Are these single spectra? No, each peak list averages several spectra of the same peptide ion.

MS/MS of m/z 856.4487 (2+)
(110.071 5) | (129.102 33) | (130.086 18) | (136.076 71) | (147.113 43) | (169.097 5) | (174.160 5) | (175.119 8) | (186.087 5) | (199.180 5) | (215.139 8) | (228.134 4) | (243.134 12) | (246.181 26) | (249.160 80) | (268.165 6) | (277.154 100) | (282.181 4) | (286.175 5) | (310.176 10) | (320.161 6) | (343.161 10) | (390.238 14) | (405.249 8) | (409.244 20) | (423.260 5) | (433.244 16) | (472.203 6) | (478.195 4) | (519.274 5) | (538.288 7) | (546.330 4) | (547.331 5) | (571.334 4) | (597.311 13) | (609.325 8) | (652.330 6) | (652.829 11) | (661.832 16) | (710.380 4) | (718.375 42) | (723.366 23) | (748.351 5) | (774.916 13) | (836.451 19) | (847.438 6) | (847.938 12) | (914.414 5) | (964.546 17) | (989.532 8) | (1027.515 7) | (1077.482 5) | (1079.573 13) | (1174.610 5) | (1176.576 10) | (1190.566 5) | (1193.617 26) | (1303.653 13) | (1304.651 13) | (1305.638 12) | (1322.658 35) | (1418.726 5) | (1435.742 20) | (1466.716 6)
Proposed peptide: YLIENN(+0.98)KINAEYVK (prob. 98%)
PTMs: deamidation on N6
Explained intensity: 84%
Source protein: Formate dehydrogenase, nitrate-inducible, major subunit (fdnG, P24183)
Position in protein: 290-303
Order not shown by the fragments: none
Interpreted peaks:
y1-H2O 129.102
y1-NH3 130.086
imm. Y 136.076
y1 147.113
NA internal 186.087
IE-CO internal 215.139
IN internal 228.134
IE internal 243.134
y2 246.181
a2 249.160
b2 277.154
b3 390.238
y3 409.244
IENN(+0.98) internal 472.203
NAEY internal 478.195
y4 538.288
y10++ 597.311
y5 609.325
b11++ 652.330
y11-H2O++ 652.829
y11++ 661.832
y12++ 718.375
y6 723.366
b6 748.351
y13++ 774.916
y7 836.451
precursor-H2O++ 847.438
precursor-NH3++ 847.938
y8 964.546
b8 989.532
y9 1079.573
b10 1174.610
y10 1193.617
b11 1303.653
y11-H2O 1304.651
y11-NH3 1305.638
y11 1322.658
y12-NH3 1418.726
y12 1435.742
b12 1466.716

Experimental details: The sample analysed here came from Escherichia coli. Fragmentation was carried out by HCD.